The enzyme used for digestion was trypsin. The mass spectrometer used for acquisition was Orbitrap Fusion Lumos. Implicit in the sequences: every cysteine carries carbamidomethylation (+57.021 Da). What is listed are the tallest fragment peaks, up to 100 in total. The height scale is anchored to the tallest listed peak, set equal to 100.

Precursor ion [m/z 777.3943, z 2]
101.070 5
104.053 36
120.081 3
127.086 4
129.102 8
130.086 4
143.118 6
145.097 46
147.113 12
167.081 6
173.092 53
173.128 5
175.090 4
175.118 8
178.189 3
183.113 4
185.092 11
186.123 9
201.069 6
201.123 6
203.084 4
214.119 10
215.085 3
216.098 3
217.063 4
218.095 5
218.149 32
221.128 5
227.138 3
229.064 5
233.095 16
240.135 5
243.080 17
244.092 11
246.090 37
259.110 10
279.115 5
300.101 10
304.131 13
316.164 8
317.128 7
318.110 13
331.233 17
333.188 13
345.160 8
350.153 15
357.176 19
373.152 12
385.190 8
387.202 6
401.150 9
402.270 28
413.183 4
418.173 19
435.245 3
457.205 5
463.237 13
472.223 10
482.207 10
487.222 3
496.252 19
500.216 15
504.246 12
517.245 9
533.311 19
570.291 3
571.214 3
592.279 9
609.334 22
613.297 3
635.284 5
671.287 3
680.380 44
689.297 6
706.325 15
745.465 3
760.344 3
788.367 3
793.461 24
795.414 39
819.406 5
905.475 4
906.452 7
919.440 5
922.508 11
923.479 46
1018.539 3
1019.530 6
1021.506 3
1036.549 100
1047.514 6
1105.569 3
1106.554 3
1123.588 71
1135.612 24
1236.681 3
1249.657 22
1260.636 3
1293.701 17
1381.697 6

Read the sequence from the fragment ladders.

For precursor m/z 777.3943 and charge 2+: neutral mass 1552.774 Da.

y series from the C-terminal end, starting value H2O + H+ (19.018):
y1 175.118: +156.100 = R
y3 333.188: +158.070 = perhaps A + S, or G + T (order unknown)
y4 496.252: +163.064 = Y
y5 609.334: +113.082 = L/I
y6 795.414: +186.080 = W
y7 923.479: +128.065 = Q
y8 1036.549: +113.070 = L/I
y9 1123.588: +87.039 = S
y10 1236.681: +113.093 = L/I
y11 1293.701: +57.020 = G
Delta (MH+ - last y): 260.08 = perhaps E + M (order unknown)

So far the sequence reads {260.08}GLSLQWLY{158.070}R, with masses in place of the unread parts. Any L could be I.

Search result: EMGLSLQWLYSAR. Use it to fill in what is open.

Gap 260.08 -> EM (260.083)
Gap 158.070 -> SA (158.069)
The whole peptide comes to 1552.771 Da, against 1552.774 measured.

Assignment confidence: 99%
Assigned peaks: {"Q immonium": 101.070, "M immonium": 104.053, "y1": 175.118, "a2": 233.095, "b2-H2O": 243.080, "b3-H2O": 300.101, "y3-NH3": 316.164, "b3": 318.110, "y3": 333.188, "b4-H2O": 413.183, "internal-WLY": 463.237, "y4": 496.252, "b5-H2O": 500.216, "y5": 609.334, "b6-H2O": 613.297, "y6": 795.414, "y7-H2O": 905.475, "y7-NH3": 906.452, "y7": 923.479, "y8-H2O": 1018.539, "y8-NH3": 1019.530, "y8": 1036.549, "y9-H2O": 1105.569, "y9-NH3": 1106.554, "y9": 1123.588, "y10": 1236.681, "y11": 1293.701}